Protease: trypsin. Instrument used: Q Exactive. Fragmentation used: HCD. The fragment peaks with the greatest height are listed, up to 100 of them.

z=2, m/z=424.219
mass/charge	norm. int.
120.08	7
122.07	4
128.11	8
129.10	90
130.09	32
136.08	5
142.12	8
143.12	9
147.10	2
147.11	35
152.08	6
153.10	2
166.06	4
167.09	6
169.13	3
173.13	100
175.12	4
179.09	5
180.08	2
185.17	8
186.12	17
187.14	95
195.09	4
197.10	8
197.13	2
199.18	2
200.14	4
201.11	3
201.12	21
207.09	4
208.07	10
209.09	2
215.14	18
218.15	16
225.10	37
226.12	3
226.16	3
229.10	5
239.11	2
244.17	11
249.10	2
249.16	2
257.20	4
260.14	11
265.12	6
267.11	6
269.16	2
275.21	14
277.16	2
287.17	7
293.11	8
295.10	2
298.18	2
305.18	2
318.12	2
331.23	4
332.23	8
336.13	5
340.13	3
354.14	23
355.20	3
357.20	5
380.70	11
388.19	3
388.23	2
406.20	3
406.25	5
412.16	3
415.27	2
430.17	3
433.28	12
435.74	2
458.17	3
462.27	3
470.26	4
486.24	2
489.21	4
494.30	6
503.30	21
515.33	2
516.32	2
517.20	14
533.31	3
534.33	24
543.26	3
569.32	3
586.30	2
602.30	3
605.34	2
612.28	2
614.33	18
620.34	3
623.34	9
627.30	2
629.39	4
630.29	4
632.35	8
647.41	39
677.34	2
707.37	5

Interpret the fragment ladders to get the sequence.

Precursor (2+) at m/z 424.219: neutral mass 846.423 Da.

y ions read from the C-terminal end; the starting point is water plus a proton (19.018):
y1 147.11: +128.09 = K
y2 218.15: +71.04 = A
y3 331.23: +113.08 = L/I
y4 494.30: +163.07 = Y
y5 623.34: +129.04 = E
What is left from the last y ion to MH+: 224.09 = tentatively H + S, order unknown

Start at 1.007 (a proton) and follow the b series from the N-terminus:
b2 225.10: +224.09 = tentatively H + S, order unknown
b3 354.14: +129.04 = E
b4 517.20: +163.06 = Y
b5 630.29: +113.09 = L/I
The whole peptide (MH+ - H2O) lies 199.13 above the last b ion, matching tentatively A + K, order unknown

Partial sequence: [224.09 Da]EYLAK. Read L as L or I.

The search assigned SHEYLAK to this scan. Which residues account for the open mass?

224.09 = SH (calculated 224.091)
The peptide's calculated mass is 846.424 Da.

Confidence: 0.99
Peak identities: 129.10 (y1-H2O), 225.10 (b2), 147.11 (y1), 130.09 (y1-NH3), 354.14 (b3), 201.12 (y2-NH3), 218.15 (y2), 517.20 (b4), 380.70 (y6 2+), 623.34 (y5), 197.10 (a2), 494.30 (y4), 136.08 (imm Y), 336.13 (b3-H2O), 207.09 (b2-H2O), 331.23 (y3), 630.29 (b5), 200.14 (y2-H2O), 489.21 (a4), 430.17 (internal HEY), 406.20 (internal EYL), 543.26 (internal HEYL), 412.16 (internal HEY-H2O), 388.19 (internal EYL-H2O), 602.30 (a5), 605.34 (y5-H2O), 612.28 (b5-H2O)